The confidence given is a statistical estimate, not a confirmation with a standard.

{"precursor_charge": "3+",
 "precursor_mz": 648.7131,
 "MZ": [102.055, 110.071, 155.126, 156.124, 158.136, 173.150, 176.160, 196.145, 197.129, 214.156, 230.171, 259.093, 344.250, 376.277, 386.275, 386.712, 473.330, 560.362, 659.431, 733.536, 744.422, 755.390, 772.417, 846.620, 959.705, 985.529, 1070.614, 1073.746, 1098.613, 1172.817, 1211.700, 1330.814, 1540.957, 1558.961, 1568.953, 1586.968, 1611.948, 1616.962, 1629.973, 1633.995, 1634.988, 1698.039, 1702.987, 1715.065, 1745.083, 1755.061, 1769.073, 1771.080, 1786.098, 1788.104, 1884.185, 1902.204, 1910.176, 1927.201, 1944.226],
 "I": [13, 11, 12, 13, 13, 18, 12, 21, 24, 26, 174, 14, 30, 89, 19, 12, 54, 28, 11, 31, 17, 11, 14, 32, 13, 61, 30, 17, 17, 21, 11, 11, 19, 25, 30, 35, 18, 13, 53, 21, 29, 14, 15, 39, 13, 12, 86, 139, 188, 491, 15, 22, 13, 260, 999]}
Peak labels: 376.277 y1; 473.330 y2; 560.362 y3; 659.431 y4; 744.422 y14++; 386.275 b1; 1070.614 b9; 230.171 cleaved tag
Interpretation: (+229.16)-RASAGTPSLSAGVSPK(+229.16), probability 90%
Mass error: -1.6 ppm
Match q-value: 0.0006
Protein match: Histone-lysine N-methyltransferase, H3 lysine-79 specific (DOT1L, Q8TEK3)
Protein positions: 1091-1106
Organism: Homo sapiens
Observed mass: 1943.117 Da
Order taken from the database: S3-L9, S10-G12

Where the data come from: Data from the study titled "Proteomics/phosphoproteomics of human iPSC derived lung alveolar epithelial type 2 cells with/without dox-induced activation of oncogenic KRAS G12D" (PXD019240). organism=Homo sapiens. Sample conditions: strain: iPSC line with NKX2-1 GFP and SFTPC tdTomato reporters; material: iPSC-derived alveolar epithelial type 2 cells; genotype: doxycycline-inducible KRAS G12D in AAVS1; extract: whole proteome; tmt mix: doxycycline vs vehicle. Proteolysis: trypsin. Data acquired on Q Exactive HF-X. Multiply charged fragments may be listed at their singly charged m/z, since the data were charge-deconvoluted.